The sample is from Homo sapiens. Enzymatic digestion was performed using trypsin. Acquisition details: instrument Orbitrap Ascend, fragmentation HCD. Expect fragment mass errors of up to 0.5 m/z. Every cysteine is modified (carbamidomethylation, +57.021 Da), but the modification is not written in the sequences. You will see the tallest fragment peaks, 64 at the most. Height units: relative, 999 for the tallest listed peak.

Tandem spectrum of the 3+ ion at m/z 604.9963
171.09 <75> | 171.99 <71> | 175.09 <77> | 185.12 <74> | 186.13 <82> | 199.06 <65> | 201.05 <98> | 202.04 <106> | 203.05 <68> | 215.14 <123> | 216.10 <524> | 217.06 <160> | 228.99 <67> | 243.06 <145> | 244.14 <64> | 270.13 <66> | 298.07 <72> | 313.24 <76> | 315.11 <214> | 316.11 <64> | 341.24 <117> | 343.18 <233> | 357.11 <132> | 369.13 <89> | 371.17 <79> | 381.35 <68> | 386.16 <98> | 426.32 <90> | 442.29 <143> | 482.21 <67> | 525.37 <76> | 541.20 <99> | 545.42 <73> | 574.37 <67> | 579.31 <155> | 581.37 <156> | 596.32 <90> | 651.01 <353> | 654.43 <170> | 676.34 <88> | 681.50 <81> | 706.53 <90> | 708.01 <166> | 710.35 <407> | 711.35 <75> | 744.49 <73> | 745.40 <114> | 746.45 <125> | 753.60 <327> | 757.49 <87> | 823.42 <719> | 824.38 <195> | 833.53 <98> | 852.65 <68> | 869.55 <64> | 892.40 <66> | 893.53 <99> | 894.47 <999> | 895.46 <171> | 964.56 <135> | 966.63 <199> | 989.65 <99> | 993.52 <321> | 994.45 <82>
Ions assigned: 823.42 [y15^2], 651.01 [y12^2], 708.01 [y13^2 or b14-18^2], 989.65 [y9], 833.53 [y7], 757.49 [y14^2], 371.17 [a4], 381.35 [y3]
Potential peptides:
* APMVNPTLGVHEADLLK[Label:13C(6)15N(2)] (0.80)
* another sequence or form (0.20)